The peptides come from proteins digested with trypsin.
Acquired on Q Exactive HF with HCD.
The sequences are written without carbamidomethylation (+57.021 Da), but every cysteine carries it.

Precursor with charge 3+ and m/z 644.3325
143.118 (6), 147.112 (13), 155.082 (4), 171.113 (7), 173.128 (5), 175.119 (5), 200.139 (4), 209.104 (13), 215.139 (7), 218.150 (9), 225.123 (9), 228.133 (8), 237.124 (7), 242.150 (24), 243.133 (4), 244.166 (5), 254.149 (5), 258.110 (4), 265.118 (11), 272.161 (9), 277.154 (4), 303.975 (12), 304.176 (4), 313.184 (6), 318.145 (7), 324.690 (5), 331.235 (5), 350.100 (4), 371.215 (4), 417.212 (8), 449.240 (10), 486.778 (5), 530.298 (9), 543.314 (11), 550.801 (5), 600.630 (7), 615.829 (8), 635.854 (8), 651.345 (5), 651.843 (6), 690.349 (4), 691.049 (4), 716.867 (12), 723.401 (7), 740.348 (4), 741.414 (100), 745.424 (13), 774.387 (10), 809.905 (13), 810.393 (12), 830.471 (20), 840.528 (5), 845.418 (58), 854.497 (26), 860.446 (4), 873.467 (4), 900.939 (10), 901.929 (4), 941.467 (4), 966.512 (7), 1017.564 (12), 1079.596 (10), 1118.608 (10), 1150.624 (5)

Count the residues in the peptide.
18 amino acid residues.

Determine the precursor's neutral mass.
The value is 1929.976 Da, the product of (m/z − 1.00728) and 3.

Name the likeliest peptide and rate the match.
LQAADMAPSREAEMVLAK (99%)

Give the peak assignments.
[(147.11, "y1"), (218.15, "y2"), (331.24, "y3"), (615.83, "y11²⁺"), (651.35, "y12²⁺"), (716.87, "y13²⁺"), (774.39, "y14²⁺"), (809.91, "y15²⁺"), (845.42, "y16²⁺"), (242.15, "b2"), (313.18, "b3"), (200.14, "y2-H2O"), (900.94, "y17-NH3²⁺"), (225.12, "b2-NH3"), (258.11, "int(AAD)"), (651.84, "y12²⁺ M+1")]
Another precursor seems to contribute: HALIIYDDLSK [z=2] - b2 209.10, y6 740.35, b8 941.47, y8 966.51, y9 1079.60